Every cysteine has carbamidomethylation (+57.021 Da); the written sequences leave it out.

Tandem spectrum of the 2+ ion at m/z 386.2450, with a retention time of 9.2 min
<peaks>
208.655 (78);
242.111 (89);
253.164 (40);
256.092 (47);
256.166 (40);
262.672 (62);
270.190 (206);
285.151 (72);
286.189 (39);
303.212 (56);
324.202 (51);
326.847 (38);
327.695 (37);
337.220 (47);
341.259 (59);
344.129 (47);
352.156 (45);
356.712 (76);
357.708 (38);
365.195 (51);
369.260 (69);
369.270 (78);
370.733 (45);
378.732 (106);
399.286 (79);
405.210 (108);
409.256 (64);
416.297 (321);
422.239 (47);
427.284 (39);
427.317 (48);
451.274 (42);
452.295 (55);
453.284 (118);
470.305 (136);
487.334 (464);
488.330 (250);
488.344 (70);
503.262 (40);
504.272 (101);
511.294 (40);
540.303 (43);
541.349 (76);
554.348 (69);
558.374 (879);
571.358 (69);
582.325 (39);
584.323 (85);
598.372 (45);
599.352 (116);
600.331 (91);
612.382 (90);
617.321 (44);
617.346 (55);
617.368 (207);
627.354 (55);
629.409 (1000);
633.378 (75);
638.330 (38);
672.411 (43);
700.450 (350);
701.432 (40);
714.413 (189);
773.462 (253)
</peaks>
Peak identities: 303.212 y2, 416.297 y3, 487.334 y4, 558.374 y5, 629.409 y6, 700.450 y7, 285.151 b4, 286.189 y2-NH3, 470.305 y4-NH3, 541.349 y5-NH3, 612.382 y6-NH3, 451.274 b6-H2O, 256.166 int AAL
Proposed peptide: AAAAALKR - 0.99
Molecular formula: C33H62N12O9; Calculated mass: 770.4763 Da; Mass error: -1.1 ppm; Matched intensity: 48%; Backbone bonds with an ion: 6 of 7; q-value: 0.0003; Precursor neutral mass: 770.475 Da

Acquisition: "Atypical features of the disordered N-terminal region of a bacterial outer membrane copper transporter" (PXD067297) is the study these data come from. Material from Caulobacter vibrioides NA1000 was analysed. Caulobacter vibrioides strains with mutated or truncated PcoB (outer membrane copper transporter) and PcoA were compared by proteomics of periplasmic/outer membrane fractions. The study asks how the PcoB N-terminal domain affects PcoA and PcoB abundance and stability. Recorded for this sample: strain: NA1000; medium: PYE. The digesting enzyme was trypsin. Instrument used: timsTOF Pro.